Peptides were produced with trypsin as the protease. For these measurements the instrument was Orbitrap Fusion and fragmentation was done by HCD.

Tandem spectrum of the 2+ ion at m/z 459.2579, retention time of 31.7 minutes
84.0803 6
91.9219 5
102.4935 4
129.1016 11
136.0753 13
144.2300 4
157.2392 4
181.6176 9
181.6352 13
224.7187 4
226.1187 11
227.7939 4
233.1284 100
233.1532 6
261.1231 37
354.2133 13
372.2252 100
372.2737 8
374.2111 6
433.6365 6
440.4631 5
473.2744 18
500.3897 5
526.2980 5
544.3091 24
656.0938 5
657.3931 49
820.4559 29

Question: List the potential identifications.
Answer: PYLATPGAK, 99%

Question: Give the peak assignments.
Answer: immonium K-NH3 84.0803, y1-H2O 129.1016, immonium Y 136.0753, internal PGA 226.1187, a2 233.1284, b2 261.1231, y4-H2O 354.2133, y4 372.2252, b3 374.2111, y5 473.2744, y6-H2O 526.2980, y6 544.3091, y7 657.3931, y8 820.4559

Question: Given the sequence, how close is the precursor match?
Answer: By calculation the m/z is 459.2582, which means an error of -0.6 ppm.